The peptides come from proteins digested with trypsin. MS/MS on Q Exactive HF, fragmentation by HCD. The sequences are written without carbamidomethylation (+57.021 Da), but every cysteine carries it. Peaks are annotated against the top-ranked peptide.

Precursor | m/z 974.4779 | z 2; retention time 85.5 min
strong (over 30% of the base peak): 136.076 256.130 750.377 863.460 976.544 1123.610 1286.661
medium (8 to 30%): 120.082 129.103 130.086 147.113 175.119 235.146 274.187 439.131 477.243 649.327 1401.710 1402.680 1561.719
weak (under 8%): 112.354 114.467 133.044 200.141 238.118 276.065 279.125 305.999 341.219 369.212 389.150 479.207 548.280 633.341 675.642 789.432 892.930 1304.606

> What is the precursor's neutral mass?
1946.941 Da, i.e. (m/z − 1.00728) × 2.

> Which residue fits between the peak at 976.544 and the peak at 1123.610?
gap=147.066; residue=phenylalanine (F); residue mass=147.068

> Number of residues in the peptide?
The peptide is 17 residues long.

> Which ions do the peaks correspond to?
120.082  immonium F
133.044  immonium C(cam)
136.076  immonium Y
175.119  y1
256.130  b3-H2O
276.065  internal CD
369.212  b4-H2O
389.150  internal LCD
439.131  internal CDY
477.243  y4
548.280  y5
649.327  y6
750.377  y7
863.460  y8
976.544  y9
1123.610  y10
1401.710  y12
1561.719  y13

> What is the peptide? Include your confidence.
- VSSLCDYFIITTASSQR: confident, 99%